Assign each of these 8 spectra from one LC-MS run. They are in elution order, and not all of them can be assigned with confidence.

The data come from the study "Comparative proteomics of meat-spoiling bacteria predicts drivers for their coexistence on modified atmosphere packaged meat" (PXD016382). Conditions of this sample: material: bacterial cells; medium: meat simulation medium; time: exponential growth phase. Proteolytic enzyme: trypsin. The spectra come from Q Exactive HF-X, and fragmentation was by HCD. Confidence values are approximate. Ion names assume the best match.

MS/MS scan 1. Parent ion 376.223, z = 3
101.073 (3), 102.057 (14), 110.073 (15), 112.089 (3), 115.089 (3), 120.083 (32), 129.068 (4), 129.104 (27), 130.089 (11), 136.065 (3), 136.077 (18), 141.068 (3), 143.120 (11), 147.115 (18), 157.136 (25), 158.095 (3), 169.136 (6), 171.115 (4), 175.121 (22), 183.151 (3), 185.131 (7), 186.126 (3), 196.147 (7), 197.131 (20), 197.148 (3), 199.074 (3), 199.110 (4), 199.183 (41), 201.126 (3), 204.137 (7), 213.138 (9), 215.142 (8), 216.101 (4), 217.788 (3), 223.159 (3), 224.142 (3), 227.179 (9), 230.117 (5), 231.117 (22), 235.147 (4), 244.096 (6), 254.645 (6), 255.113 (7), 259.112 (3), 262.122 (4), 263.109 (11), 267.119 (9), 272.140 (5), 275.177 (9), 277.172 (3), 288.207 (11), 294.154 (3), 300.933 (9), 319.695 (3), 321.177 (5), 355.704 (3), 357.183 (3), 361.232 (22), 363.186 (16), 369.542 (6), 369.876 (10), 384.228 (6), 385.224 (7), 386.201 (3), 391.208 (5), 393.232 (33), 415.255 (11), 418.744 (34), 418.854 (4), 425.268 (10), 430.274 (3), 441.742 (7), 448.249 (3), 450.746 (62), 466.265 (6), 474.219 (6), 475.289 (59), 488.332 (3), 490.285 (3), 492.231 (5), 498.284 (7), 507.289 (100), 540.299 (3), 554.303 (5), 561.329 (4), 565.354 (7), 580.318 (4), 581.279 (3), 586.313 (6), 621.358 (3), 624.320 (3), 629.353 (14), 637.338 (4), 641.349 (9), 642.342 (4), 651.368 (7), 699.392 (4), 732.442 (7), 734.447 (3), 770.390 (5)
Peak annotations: {"102.06": "Imm-E", "129.10": "y1-H2O", "130.09": "y1-NH3", "147.12": "y1", "197.13": "b2-H2O", "215.14": "b2", "391.21": "y7-H2O²⁺", "448.25": "y8-NH3²⁺", "498.28": "y9-H2O²⁺", "507.29": "y9²⁺", "641.35": "b6", "770.39": "b7"}
ID: LTLTPDELPK - likely
Neutral mass: 1125.647 Da

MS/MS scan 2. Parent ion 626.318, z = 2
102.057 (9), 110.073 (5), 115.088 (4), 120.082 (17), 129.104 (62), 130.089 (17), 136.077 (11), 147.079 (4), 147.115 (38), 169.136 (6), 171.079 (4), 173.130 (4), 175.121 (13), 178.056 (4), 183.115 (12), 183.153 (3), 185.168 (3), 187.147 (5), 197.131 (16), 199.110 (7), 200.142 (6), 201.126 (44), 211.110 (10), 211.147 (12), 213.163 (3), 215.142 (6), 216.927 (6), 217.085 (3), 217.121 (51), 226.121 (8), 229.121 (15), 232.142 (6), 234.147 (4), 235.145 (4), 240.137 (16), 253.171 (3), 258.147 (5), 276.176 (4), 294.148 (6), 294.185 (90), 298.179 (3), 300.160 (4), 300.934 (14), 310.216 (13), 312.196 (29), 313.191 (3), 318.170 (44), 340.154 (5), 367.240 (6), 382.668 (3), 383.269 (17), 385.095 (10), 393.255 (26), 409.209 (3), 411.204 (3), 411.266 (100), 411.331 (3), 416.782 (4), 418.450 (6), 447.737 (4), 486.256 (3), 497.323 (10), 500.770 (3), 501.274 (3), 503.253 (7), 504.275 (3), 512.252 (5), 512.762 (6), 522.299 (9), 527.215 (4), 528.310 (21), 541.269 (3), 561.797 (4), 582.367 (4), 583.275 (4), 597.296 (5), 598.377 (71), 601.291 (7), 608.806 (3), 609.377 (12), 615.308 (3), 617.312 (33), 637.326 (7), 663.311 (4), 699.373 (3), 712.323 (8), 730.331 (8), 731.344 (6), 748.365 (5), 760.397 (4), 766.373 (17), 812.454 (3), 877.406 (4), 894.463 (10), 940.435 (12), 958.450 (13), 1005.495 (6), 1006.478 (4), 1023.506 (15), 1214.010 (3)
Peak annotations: {"102.06": "a1", "120.08": "Imm-F", "129.10": "y1-H2O", "130.09": "y1-NH3", "147.12": "y1", "201.13": "a2", "211.11": "b2-H2O", "229.12": "b2", "276.18": "y2-H2O", "294.19": "y2", "340.15": "b3-H2O", "409.21": "y3", "447.74": "y7²⁺", "486.26": "b4", "503.25": "y8-H2O²⁺", "512.25": "y8²⁺", "522.30": "y4", "561.80": "y9²⁺", "597.30": "b5-H2O", "615.31": "b5", "617.31": "precursor-H2O²⁺", "637.33": "y5", "712.32": "b6-H2O", "730.33": "b6", "748.37": "y6-H2O", "766.37": "y6", "894.46": "y7", "940.44": "b8-H2O", "958.45": "b8", "1005.50": "y8-H2O", "1006.48": "y8-NH3", "1023.51": "y8"}
ID: EVEKEDLDFK - confident
PTMs: none
Backbone bonds with an ion: 9 of 9
Neutral mass: 1250.621 Da

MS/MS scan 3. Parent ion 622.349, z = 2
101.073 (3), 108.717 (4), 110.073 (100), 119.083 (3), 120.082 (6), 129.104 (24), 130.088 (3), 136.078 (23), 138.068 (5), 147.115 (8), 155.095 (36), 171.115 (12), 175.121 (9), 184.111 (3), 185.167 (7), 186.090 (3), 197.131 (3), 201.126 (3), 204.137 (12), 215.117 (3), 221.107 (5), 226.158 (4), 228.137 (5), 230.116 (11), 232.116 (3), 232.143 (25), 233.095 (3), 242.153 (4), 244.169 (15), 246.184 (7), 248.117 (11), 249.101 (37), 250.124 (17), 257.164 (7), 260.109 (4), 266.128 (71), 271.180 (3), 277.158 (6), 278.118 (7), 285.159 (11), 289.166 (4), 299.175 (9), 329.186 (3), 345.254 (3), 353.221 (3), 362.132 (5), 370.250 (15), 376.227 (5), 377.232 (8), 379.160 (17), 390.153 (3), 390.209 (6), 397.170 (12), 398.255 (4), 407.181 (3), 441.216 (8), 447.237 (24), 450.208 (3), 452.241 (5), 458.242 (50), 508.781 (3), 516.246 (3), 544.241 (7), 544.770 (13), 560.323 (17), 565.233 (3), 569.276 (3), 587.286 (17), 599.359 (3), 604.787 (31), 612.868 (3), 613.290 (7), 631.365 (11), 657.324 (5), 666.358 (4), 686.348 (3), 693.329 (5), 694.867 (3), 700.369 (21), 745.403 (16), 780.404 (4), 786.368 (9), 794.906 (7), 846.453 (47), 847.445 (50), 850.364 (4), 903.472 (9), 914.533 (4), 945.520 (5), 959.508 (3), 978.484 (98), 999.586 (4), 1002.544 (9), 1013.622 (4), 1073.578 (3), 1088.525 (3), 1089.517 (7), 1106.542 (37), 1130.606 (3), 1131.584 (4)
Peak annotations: {"171.12": "b2", "175.12": "y1", "215.12": "y2-NH3", "232.14": "y2", "242.15": "b3", "271.18": "a4", "289.17": "y3", "299.18": "b4", "447.24": "y5", "560.32": "y6", "631.37": "y7", "745.40": "y8", "846.45": "y9", "945.52": "y10", "1002.54": "y11", "1073.58": "y12", "1130.61": "y13"}
ID: LGAGVTNAIGTGGR - confident
PTMs: none
Backbone bonds with an ion: 12 of 13
Neutral mass: 1242.683 Da
Another precursor seems to contribute: HQMFLEPEGR/2 at m/z 622.31, with b2 266.13, b3 397.17, y4 458.24, b4 544.24, y5 587.29, b5 657.32, y6 700.37, b6 786.37, y7 847.45, y8 978.48, y9 1106.54

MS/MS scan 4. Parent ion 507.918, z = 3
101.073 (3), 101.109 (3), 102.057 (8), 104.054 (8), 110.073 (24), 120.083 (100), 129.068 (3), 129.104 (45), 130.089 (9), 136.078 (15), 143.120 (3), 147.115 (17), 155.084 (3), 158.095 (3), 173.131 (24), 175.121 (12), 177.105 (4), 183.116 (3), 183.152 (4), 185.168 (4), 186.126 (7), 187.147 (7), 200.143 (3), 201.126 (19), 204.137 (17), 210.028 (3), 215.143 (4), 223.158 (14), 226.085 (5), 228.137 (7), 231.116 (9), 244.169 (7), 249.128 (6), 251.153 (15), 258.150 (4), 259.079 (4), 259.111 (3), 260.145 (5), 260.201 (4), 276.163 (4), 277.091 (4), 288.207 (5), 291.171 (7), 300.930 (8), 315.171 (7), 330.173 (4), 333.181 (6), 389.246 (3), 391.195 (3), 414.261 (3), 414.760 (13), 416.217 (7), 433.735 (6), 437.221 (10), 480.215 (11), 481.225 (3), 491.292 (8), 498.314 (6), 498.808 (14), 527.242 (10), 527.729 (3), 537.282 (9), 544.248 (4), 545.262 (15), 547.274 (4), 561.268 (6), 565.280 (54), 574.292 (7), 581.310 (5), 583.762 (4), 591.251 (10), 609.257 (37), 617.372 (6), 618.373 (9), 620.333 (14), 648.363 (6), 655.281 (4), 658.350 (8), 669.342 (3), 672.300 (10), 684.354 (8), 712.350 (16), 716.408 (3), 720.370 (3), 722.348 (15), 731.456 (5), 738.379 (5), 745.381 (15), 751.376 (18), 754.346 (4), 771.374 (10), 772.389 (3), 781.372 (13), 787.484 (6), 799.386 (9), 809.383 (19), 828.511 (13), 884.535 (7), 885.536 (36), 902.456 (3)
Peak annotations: {"101.07": "Imm-Q", "101.11": "a1", "102.06": "Imm-E", "104.05": "Imm-M", "129.10": "y1-H2O", "130.09": "y1-NH3", "147.12": "y1", "186.13": "y2-H2O", "204.14": "y2", "291.17": "y3", "491.29": "y5", "544.25": "b5", "547.27": "y10²⁺", "620.33": "y6", "655.28": "b6-NH3", "672.30": "b6", "751.38": "y7", "754.35": "b7-NH3", "771.37": "b7"}
ID: KNEGDQVMESLSGK - probable
PTMs: none
Backbone bonds with an ion: 9 of 13
Neutral mass: 1520.732 Da
Another precursor seems to contribute: HIGEAGFSIEM[Oxidation]EGK/3 at m/z 507.57, with b2 251.15, y3 333.18, b4 437.22, y4 480.22, b6 565.28, b7 712.35, y6 722.35, b8 799.39, y7 809.38

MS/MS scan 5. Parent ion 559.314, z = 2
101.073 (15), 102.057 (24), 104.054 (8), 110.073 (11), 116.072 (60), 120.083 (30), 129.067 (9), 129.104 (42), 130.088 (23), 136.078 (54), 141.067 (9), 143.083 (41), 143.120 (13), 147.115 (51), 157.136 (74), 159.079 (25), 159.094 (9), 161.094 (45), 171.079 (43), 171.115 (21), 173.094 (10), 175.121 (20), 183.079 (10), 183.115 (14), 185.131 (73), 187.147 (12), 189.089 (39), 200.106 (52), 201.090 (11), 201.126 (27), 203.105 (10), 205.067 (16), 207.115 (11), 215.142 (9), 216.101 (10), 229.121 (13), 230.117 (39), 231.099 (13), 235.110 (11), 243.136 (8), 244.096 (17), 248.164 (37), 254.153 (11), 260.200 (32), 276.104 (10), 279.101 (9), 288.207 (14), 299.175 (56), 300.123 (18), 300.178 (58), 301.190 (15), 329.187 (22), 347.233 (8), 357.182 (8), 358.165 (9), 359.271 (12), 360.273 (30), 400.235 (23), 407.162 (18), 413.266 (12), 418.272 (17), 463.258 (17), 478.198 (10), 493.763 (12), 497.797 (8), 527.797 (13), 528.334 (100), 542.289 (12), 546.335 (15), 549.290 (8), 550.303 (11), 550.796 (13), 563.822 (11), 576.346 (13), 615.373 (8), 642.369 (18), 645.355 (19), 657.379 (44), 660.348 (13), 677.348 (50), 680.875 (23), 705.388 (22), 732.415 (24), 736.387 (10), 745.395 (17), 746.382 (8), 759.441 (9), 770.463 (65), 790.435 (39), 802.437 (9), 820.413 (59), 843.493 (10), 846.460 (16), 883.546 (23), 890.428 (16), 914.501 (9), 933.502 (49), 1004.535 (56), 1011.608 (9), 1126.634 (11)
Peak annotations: {"101.07": "Imm-Q", "129.10": "y1-H2O", "130.09": "y1-NH3", "143.12": "a2", "147.12": "y1", "159.09": "Imm-W", "171.12": "b2", "248.16": "y2", "254.15": "b3-H2O", "347.23": "y3", "418.27": "y4", "493.76": "y9-H2O²⁺", "546.34": "y5", "550.30": "precursor-H2O²⁺", "550.80": "precursor-NH3²⁺", "732.42": "y6", "846.46": "y7", "1004.54": "y9"}
ID: LGTNWQAVTK - probable
PTMs: none
Backbone bonds with an ion: 9 of 9
Neutral mass: 1116.613 Da

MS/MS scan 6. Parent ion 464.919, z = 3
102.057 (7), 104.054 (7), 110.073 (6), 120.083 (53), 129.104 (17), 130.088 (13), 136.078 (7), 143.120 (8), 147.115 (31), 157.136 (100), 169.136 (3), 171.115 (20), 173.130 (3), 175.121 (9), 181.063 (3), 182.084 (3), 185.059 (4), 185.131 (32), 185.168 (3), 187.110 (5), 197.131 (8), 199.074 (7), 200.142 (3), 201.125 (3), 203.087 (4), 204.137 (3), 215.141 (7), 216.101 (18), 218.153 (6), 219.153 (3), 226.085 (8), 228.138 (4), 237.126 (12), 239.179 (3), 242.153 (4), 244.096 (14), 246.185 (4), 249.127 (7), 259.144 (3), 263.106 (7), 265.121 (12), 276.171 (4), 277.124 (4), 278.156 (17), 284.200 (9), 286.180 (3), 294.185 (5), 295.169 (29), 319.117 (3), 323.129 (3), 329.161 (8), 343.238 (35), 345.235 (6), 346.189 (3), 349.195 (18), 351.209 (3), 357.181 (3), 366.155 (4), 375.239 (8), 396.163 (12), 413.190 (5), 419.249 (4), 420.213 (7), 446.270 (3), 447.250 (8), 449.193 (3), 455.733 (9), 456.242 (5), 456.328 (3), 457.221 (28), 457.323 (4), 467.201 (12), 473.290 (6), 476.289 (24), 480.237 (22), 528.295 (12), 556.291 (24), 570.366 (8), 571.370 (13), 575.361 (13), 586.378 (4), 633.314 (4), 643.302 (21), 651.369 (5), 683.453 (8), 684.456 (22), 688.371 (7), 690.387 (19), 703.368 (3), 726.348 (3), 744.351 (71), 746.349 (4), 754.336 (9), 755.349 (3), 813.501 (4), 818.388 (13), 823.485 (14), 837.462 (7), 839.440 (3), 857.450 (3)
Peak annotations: {"120.08": "Imm-F", "175.12": "y1", "259.14": "y2-NH3", "276.17": "y2", "329.16": "b3", "375.24": "y3", "457.22": "b4", "476.29": "y4", "528.30": "a5", "556.29": "b5", "575.36": "y5", "690.39": "y6", "703.37": "b6", "818.39": "b7", "837.46": "y7"}
ID: RGDQVFDVTVTR - confident
PTMs: none
Backbone bonds with an ion: 9 of 11
Neutral mass: 1391.735 Da
Another precursor seems to contribute: NELNIPVK/2 at m/z 463.78, with y1 147.12, b2 244.10, y2 246.19, y3 343.24, b3 357.18, y5 570.37, y6 683.45

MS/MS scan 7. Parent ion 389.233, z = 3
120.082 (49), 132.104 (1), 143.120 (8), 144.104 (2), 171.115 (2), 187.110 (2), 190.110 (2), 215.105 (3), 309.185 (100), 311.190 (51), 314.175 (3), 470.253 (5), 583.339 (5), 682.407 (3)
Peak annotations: {"143.12": "a2", "171.12": "b2", "470.25": "y4", "583.34": "b6", "682.41": "y6"}
ID: GLVDVVIGTHR - probable
PTMs: none
Backbone bonds with an ion: 4 of 10
Neutral mass: 1164.677 Da

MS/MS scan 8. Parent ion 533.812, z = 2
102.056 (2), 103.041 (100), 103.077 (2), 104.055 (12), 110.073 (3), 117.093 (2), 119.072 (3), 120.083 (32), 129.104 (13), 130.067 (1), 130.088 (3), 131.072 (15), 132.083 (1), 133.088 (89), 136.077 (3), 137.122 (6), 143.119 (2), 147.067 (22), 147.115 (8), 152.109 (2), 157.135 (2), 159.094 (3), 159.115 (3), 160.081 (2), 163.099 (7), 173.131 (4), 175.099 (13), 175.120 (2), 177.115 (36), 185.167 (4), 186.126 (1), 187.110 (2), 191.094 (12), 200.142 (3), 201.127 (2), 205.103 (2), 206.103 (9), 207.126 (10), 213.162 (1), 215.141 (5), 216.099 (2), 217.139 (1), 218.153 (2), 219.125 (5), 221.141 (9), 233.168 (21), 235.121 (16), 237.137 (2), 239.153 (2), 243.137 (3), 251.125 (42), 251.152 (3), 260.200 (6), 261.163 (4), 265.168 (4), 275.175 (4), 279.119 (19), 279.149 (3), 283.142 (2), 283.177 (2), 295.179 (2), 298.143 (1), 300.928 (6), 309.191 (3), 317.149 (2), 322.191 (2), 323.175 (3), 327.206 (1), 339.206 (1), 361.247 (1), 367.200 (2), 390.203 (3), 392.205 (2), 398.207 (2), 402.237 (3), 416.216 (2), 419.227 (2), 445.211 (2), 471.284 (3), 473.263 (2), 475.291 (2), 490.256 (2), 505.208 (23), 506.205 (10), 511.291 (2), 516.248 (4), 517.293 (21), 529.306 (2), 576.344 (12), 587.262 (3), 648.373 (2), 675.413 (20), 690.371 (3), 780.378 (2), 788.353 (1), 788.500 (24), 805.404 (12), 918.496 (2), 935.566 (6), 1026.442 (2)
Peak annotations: {"104.06": "Imm-M", "120.08": "Imm-F", "129.10": "y1-H2O", "130.09": "y1-NH3", "147.12": "y1", "251.13": "a2", "260.20": "y2", "279.12": "b2", "317.15": "TNT internal", "361.25": "y3", "392.21": "b3", "416.22": "VTNT internal", "473.26": "b4-H2O", "475.29": "y4", "576.34": "y5", "675.41": "y6", "788.50": "y7", "935.57": "y8"}
ID: MFIVTNTIK - confident
PTMs: none
Backbone bonds with an ion: 8 of 8
Neutral mass: 1065.609 Da